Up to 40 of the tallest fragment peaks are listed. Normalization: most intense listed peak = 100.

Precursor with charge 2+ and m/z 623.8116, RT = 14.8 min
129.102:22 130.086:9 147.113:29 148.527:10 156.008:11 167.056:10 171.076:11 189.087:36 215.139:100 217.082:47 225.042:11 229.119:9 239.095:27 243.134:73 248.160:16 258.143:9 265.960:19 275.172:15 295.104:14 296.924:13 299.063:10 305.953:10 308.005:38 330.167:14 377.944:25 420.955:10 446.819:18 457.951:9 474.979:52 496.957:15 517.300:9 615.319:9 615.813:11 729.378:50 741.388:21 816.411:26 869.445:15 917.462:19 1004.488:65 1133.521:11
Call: LESTSPDEIQK - 0.99
Modifications: none
Elemental formula: C52H87N13O22
Monoisotopic mass: 1245.6089 Da
Precursor mass error: -0.2 ppm
Bonds covered: 8 of 10
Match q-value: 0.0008
Explained peaks: 129.102 [y1-H2O], 130.086 [y1-NH3], 147.113 [y1], 171.076 [internal ST-H2O], 189.087 [internal ST], 215.139 [a2], 217.082 [internal ES], 243.134 [b2], 258.143 [y2-NH3], 275.172 [y2], 330.167 [b3], 517.300 [y4], 729.378 [y6], 816.411 [y7], 917.462 [y8], 1004.488 [y9], 1133.521 [y10]

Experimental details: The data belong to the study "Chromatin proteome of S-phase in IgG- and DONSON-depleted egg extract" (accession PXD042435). The sample material stems from Xenopus laevis. Experimental condition: material: egg extract replicating chromatin; fraction: band 08. Protein cleavage by trypsin. MS instrument: Orbitrap Fusion Lumos.